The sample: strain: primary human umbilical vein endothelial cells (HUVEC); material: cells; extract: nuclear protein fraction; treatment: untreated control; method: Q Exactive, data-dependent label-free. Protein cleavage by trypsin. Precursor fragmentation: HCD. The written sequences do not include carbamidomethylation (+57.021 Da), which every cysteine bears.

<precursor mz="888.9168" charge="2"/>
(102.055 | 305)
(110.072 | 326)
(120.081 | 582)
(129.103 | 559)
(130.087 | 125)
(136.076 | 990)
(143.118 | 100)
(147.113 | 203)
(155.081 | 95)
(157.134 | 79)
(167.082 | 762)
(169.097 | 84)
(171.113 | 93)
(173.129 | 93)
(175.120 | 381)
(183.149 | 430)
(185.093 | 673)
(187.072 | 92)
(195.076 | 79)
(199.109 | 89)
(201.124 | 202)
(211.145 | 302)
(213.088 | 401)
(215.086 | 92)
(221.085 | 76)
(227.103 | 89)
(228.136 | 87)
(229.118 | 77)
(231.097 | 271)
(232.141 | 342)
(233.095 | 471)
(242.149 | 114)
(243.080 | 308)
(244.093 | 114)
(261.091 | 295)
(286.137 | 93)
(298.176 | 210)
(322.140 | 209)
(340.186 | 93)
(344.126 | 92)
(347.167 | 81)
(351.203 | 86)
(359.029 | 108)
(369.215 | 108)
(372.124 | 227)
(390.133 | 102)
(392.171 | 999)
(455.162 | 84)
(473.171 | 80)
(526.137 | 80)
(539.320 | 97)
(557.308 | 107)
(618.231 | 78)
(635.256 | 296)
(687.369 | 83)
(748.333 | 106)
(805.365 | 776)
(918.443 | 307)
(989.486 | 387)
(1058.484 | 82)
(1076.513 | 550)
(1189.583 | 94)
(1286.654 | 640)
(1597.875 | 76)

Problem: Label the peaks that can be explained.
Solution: 392.171 y3+, 805.365 y7+, 1286.654 y12+, 1076.513 y10+, 233.095 a2+, 183.149 int(PL-CO), 213.088 int(ET-H2O), 989.486 y9+, 175.120 y1+, 243.080 b2-H2O+, 918.443 y8+, 102.055 a1+, 211.145 int(PL), 635.256 y5+, 261.091 b2+, 231.097 int(ET), 372.124 b3-H2O+, 298.176 int(PLS), 201.124 int(LS), 242.149 int(IQ), 244.093 int(QD), 369.215 int(PLSA), 748.333 y6+, 390.133 b3+, 143.118 int(LG-CO), 539.320 int(PLSALG), 1189.583 y11+, 173.129 int(LS-CO), 171.113 int(LG), 199.109 int(TP), 473.171 b4-H2O+, 618.231 y5-NH3+

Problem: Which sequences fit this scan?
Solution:
1. EMETPLSALGIQDGCR (0.99)

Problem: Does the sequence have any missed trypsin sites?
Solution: No.

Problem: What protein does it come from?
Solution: BAG family molecular chaperone regulator 1 (BAG1, Q99933), residues 199 to 214.